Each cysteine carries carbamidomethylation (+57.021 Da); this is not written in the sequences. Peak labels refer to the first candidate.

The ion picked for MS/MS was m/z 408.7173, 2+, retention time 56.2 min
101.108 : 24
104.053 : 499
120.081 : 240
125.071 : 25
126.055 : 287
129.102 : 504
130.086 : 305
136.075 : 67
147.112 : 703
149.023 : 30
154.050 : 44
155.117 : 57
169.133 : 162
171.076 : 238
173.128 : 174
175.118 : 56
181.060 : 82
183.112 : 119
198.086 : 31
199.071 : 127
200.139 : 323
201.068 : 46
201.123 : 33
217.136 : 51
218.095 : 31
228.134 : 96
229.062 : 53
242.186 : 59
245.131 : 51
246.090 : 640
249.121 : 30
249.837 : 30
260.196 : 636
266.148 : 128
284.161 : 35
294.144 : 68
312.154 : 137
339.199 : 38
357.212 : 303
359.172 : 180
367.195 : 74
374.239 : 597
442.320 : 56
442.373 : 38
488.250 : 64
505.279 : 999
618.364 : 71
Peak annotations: 505.279 = y4, 147.112 = y1, 246.090 = int MN, 260.196 = y2, 374.239 = y3, 129.102 = y1-H2O, 104.053 = imm M, 200.139 = int NL-CO, 130.086 = y1-NH3, 357.212 = y3-NH3, 171.076 = a2, 359.172 = int LMN, 173.128 = int SL-CO, 312.154 = b3, 199.071 = b2, 183.112 = int SL-H2O, 228.134 = int NL, 181.060 = b2-H2O, 618.364 = y5, 294.144 = b3-H2O, 488.250 = y4-NH3, 242.186 = y2-H2O, 217.136 = int LM-CO, 245.131 = int LM, 284.161 = a3, 201.123 = int SL, 218.095 = int MN-CO, 101.108 = imm K
ID: [Gln->pyro-Glu]-QSLMNLK
Certainty: 99%
Modified residues: cyclisation to pyroglutamate on the N-terminus | Molecular formula: C35H61N9O11S | Monoisotopic mass: 815.4211 Da | Precursor error: -1.3 ppm | Matched intensity: 83% | Cleavages seen: 5 of 6 | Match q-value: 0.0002 | Residues the ladder does not order: Q1-S2

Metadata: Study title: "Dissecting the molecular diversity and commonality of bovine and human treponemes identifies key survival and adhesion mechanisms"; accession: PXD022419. Conditions of this sample: material: cell pellet. Proteolytic enzyme: trypsin. MS instrument: Q Exactive.